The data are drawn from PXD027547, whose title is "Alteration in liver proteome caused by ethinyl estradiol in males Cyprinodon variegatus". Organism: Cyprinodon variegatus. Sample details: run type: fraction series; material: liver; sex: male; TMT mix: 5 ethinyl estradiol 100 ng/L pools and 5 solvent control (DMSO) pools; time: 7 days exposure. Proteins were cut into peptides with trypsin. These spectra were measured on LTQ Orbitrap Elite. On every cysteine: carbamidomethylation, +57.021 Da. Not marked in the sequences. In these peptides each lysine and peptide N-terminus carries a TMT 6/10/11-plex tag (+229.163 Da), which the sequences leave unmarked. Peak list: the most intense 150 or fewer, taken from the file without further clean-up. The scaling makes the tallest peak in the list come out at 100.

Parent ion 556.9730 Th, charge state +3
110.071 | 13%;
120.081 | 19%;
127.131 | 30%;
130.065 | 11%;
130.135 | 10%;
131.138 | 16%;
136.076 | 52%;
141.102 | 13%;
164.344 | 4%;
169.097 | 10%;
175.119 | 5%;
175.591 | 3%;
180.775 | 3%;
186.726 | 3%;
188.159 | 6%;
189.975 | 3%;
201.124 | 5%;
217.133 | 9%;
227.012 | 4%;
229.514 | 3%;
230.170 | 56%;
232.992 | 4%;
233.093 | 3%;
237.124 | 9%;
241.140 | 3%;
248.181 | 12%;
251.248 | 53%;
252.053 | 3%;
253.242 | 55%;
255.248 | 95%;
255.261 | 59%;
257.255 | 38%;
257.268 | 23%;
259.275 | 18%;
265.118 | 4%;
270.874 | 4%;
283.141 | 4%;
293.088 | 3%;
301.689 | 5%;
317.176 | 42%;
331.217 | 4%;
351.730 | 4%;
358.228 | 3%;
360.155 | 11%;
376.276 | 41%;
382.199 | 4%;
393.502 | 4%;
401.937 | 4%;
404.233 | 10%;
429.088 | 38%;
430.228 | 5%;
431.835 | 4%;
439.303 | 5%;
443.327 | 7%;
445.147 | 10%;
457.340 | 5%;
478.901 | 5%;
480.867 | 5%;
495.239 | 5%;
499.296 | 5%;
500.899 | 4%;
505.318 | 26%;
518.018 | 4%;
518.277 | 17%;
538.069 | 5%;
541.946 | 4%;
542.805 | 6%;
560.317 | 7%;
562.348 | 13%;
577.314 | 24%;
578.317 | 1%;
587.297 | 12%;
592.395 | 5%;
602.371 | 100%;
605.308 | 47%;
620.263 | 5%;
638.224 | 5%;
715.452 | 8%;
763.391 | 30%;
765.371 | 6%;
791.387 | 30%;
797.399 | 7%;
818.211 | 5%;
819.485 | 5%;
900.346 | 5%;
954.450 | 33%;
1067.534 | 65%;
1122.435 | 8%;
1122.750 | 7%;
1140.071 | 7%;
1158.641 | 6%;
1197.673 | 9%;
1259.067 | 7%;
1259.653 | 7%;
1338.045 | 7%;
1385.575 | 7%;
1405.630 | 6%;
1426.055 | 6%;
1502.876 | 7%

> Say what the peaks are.
376.276 = y1 | 505.318 = y2 | 602.371 = y3 | 301.689 = y3^2+ | 715.452 = y4 | 358.228 = y4^2+ | 404.233 = b2 | 518.277 = b3 | 605.308 = b4 | 791.387 = b5 | 954.450 = b6 | 1067.534 = b7 | 587.297 = b4-18 | 577.314 = a4 | 763.391 = a5 | 136.076 = imm Y | 230.170 = tag ion | 127.131 = reporter ion | 130.135 = reporter ion | 131.138 = reporter ion | 578.317 = a4 13C

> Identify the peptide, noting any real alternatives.
1. SSNSWYIPEK	0.99

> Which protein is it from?
UDP-glucuronosyltransferase (A0A3Q2DZR8), residues 60 to 69.

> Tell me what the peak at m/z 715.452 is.
That's y4 at m/z 715.452, in other words the last 4 residues (IPEK), charge 1+.

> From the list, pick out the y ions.
y1, y2, y3 and y4.

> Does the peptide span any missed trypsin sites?
Missed sites: 0.